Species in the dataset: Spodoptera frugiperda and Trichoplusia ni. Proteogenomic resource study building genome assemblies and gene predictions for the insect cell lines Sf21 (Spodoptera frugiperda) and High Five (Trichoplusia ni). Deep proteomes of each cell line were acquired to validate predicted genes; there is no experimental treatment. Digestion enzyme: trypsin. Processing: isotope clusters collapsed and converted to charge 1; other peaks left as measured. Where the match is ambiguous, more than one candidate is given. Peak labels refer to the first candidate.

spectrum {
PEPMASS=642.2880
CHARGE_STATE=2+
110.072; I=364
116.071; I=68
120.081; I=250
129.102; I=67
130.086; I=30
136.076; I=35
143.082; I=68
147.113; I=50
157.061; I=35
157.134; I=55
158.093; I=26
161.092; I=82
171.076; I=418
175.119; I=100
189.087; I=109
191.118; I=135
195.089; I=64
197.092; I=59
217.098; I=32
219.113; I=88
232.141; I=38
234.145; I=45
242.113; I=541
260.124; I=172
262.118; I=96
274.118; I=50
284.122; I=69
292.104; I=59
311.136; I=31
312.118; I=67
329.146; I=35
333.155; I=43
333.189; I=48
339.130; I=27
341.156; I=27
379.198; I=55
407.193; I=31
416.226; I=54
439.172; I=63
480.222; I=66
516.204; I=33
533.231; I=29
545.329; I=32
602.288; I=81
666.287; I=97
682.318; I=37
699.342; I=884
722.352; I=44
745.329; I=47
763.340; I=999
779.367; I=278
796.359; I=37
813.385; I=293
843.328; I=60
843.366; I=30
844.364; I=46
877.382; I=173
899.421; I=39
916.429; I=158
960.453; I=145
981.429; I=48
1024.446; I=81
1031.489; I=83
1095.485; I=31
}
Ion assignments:
| m/z | ion |
|---|---|
| 175.119 | y1 +R |
| 232.141 | y2 +G |
| 333.189 | y3 +T |
| 480.222 | y4 +M(+15.99) |
| 666.287 | y6 +GE |
| 763.340 | y7 +P |
| 877.382 | y8 +N |
| 1024.446 | y9 +F |
| 1095.485 | y10 +A |
| 189.087 | b2 +ST |
| 260.124 | b3 +A |
| 407.193 | b4 +F |
| 158.093 | y1-NH3 |
| 416.226 | y4-CH4SO |
| 602.288 | y6-CH4SO |
| 699.342 | y7-CH4SO |
| 745.329 | y7-H2O |
| 813.385 | y8-CH4SO |
| 960.453 | y9-CH4SO |
| 1031.489 | y10-CH4SO |
| 171.076 | b2-H2O |
| 242.113 | b3-H2O |
| 161.092 | a2 |
| 379.198 | a4 |
| 191.118 | AF-CO internal |
| 219.113 | AF internal |
| 262.118 | FN internal |
| 284.122 | PGE internal |
| 333.155 | AFN internal |
| 120.081 | F immonium |
Peptide: STAFNPGEM(+15.99)TGR, very high, 99%
Modifications: oxidation on M9
Chemical formula: C52H82N16O20S
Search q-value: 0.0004
Neutral mass: 1282.561 Da